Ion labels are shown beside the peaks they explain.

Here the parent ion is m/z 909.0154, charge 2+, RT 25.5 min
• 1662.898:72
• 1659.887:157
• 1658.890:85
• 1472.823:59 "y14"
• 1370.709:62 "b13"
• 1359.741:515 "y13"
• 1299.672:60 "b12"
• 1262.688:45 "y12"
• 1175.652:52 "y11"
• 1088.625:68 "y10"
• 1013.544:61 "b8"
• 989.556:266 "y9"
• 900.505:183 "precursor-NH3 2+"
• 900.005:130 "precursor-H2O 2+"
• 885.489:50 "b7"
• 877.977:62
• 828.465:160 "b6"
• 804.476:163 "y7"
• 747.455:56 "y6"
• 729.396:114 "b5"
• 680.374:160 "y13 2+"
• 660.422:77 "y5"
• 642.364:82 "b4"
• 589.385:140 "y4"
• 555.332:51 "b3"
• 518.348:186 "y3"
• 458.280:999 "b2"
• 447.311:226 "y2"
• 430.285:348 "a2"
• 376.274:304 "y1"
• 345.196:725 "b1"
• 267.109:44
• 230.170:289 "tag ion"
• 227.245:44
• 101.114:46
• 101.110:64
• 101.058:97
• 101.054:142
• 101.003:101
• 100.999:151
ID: (+229.16)-DIPSSVGQGSAAAAK(+229.16) [very strong]
Molecular formula: C72[13C]8H135N19[15N]2O26 | Calculated monoisotopic mass: 1816.0096 Da | Precursor mass error: +3.6 ppm | Matched intensity: 84% | Bond coverage: 14 of 14 | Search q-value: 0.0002 | Organism: Oceanidesulfovibrio marinus | Precursor neutral mass: 1816.016 Da

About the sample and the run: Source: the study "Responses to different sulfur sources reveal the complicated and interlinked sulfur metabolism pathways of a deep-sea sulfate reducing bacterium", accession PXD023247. Sample source (organism): Oceanidesulfovibrio marinus. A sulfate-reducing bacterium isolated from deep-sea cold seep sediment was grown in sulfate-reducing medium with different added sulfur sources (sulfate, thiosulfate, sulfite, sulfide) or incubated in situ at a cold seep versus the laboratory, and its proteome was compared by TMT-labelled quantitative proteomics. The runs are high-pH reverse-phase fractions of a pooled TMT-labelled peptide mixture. Digested with trypsin. Setup: Q Exactive Plus, HCD.